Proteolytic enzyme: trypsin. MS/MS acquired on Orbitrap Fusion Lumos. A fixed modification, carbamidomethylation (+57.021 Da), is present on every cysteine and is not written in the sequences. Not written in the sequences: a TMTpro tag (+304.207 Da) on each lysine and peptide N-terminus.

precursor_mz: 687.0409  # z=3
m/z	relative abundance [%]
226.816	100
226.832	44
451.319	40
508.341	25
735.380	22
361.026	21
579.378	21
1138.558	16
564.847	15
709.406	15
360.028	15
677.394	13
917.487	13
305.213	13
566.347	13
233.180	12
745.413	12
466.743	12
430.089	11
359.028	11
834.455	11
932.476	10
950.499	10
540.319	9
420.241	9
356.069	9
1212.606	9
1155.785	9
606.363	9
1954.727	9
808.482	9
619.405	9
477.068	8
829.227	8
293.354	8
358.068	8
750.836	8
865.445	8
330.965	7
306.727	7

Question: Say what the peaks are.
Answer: y1 +K (451.319), y2 +D (566.347), y4 +IE (808.482), b3 +MAV (606.363), b4 +A (677.394), b7 +ESG (950.499), b9 +MG (1138.558), b7-18 (932.476), whole tag (305.213)

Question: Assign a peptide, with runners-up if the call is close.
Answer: {"MAVAESGMGIIEDK": "99%"}

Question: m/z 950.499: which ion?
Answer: Peak m/z 950.499 -> b7: the first 7 residues (MAVAESG), charge 1+.

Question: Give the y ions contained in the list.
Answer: y1, y2 and y4.

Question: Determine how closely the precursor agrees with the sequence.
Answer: Using the theoretical m/z of 687.0402, one obtains an error of +1.1 ppm.